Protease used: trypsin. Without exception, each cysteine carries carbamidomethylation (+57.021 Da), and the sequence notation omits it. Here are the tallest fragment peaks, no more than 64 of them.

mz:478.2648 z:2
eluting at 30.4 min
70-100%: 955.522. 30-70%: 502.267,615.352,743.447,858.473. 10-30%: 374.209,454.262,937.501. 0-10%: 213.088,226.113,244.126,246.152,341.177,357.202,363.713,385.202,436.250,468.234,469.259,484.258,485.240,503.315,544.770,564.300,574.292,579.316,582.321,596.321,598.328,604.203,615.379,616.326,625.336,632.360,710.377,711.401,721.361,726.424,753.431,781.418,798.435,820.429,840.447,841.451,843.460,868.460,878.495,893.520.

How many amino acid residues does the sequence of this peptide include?
8 amino acid residues.

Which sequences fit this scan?
1. PDKLQQAR (99%)

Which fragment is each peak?
* 213.088 = b2
* 244.126 = int(DK)
* 246.152 = y2
* 341.177 = b3
* 363.713 = y6-NH3^2
* 374.209 = y3
* 436.250 = b4-H2O
* 454.262 = b4
* 469.259 = p-H2O^2
* 484.258 = y4-H2O
* 485.240 = y4-NH3
* 502.267 = y4
* 564.300 = b5-H2O
* 582.321 = b5
* 598.328 = y5-NH3
* 615.352 = y5
* 710.377 = b6
* 726.424 = y6-NH3
* 743.447 = y6
* 781.418 = b7
* 840.447 = y7-H2O
* 841.451 = y7-NH3
* 858.473 = y7
* 955.522 = p